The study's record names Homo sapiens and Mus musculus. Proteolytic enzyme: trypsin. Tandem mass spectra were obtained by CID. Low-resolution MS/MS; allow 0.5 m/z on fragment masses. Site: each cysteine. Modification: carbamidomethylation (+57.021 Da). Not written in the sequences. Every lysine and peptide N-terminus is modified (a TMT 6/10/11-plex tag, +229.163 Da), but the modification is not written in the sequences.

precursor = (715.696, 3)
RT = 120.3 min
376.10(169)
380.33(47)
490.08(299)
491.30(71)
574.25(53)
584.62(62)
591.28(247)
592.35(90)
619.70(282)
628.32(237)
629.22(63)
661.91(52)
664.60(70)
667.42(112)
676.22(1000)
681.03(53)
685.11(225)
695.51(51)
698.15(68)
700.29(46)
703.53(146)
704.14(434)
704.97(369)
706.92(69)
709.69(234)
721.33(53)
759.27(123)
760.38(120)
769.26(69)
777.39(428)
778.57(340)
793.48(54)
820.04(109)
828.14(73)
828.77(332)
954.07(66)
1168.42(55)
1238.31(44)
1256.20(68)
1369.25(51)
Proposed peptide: WETFCTNSLGETNK (high, 90%)
Intensity explained: 51% | Protein: Serine/threonine-protein phosphatase 6 regulatory subunit 3 (Ppp6r3, Q922D4) | Location: 496-509 | Organism: Mus musculus | Observed mass: 2144.066 Da | Order taken from the database: W1-F4, C5-N7, S8-L9, G10-E11
Peak annotations:
ion	m/z
y(1)	376.10
y(2)	490.08
y(3)-NH3	574.25
b(7)(2+)	584.62
y(3)	591.28
y(3) isotope	592.35
b(8)-H2O(2+) or b(8)-NH3(2+)	619.70
b(8)(2+) or b(3)-H2O	628.32
b(9)(2+)	685.11
b(10)-H2O(2+)	704.14
precursor-H2O(3+)	709.69
y(5)-H2O	759.27
y(5)	777.39
b(4)	793.48
b(12)(2+)	828.77
b(7)	1168.42